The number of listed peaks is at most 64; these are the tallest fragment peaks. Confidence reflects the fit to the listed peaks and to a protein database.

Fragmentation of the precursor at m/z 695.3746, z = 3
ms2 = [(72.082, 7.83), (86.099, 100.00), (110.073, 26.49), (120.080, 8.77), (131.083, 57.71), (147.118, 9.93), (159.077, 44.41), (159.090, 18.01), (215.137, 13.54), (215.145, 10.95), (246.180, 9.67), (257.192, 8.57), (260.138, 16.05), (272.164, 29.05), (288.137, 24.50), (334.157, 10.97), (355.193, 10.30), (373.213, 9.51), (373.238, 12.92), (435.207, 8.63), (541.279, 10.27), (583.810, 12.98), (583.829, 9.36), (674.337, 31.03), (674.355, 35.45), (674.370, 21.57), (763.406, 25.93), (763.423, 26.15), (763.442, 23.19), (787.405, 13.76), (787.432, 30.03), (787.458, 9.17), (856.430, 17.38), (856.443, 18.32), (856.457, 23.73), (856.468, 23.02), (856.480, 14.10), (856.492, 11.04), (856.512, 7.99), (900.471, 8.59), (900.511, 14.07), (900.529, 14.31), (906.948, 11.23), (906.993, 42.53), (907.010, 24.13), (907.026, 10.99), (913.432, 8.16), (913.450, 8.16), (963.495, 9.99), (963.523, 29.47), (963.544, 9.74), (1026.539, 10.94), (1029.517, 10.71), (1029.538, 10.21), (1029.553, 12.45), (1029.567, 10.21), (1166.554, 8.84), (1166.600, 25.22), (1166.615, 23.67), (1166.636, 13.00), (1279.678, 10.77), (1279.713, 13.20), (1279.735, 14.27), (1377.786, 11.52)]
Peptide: SALTWFVLHELLGQENVK 99%
Modifications: none
Chemical formula: C97H150N24O27
Calculated mass: 2083.1102 Da
Precursor error: -4.0 ppm
Intensity explained: 61%
Precursor neutral mass: 2083.102 Da
Stretches of unproven order: S1-A2, F6-V7, G13-N16, V17-K18
Peaks accounted for:
ion	m/z
L/I immonium	86.099
a2+	131.083
b2+	159.077
y15++	906.993
y6+	674.355
y7+	787.432
y16++	963.523
b3+	272.164
H immonium	110.073
y13++	763.423
b10-H2O+	1166.600
TW internal	288.137
y14++	856.457
y10+	1166.615
W immonium	159.090
TW-CO internal	260.138
y8+	900.511
b7-H2O+	787.405
LT internal	215.137
y11+	1279.713
y10++	583.810
y9+	1029.553
WF internal	334.157
b11-H2O+	1279.678
b4-H2O+	355.193
b5-H2O+	541.279
y2+	246.180
b4+	373.213
F immonium	120.080
V immonium	72.082

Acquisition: Organism: Streptomyces globisporus. Experimental condition: material: mycelium; setting: rhizosphere isolate of wild medicinal plants; medium: ISP-4 broth; time: 3 days growth; extract: intracellular proteins, tryptic digest. Proteins were subjected to digestion with trypsin. Data acquired on TripleTOF 5600.